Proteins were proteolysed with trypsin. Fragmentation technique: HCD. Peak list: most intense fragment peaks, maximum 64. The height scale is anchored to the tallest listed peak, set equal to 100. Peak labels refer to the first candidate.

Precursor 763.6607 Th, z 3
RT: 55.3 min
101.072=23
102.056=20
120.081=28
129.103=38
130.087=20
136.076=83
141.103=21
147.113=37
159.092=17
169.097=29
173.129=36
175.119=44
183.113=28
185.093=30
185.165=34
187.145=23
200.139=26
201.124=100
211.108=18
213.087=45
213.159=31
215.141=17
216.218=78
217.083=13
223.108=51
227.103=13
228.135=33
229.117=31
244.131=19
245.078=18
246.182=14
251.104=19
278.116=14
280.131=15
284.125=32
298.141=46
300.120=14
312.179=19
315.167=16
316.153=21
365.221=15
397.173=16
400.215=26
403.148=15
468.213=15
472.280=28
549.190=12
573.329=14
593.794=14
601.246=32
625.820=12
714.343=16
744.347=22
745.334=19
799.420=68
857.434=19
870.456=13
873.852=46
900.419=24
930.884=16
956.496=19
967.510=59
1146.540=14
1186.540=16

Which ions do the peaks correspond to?
y1+: 175.119
y2+: 312.179
y4+: 601.246
y5+: 714.343
y6+: 900.419
y14++: 873.852
y15++: 930.884
b2+: 229.117
b3+: 316.153
b2-H2O+: 211.108
b3-H2O+: 298.141
a1+: 102.056
a2+: 201.124
int(PDS): 300.120
int(SIN): 315.167
immonium W: 159.092

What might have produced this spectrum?
EVSINPDSTC[+57.0215]GNDWIC[+57.0215]EHR, 99%